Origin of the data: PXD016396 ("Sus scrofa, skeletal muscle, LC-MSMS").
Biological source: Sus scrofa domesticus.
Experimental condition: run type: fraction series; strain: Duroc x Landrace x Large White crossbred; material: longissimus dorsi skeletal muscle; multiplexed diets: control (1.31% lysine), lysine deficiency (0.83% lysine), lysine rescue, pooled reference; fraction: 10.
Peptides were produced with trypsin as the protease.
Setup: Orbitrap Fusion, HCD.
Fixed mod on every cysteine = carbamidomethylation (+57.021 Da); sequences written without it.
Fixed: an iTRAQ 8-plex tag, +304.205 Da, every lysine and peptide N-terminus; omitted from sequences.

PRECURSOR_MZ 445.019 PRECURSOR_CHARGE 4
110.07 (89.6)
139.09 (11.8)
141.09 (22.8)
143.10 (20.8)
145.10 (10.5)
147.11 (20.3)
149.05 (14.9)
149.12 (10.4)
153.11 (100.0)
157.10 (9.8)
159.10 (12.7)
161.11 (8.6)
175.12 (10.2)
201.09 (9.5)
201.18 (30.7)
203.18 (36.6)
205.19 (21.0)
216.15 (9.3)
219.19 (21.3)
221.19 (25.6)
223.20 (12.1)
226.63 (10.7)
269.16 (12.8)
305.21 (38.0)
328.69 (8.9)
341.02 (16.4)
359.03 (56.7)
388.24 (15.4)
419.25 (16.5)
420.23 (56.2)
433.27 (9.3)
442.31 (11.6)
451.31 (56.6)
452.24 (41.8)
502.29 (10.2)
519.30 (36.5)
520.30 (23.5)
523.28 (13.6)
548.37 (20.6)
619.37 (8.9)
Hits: {"M(ox)AEELKK": "50%"}
Neutral mass: 1776.047 Da
Labelled peaks: 451.31 is y1, 442.31 is y2(2+), 452.24 is b1, 523.28 is b2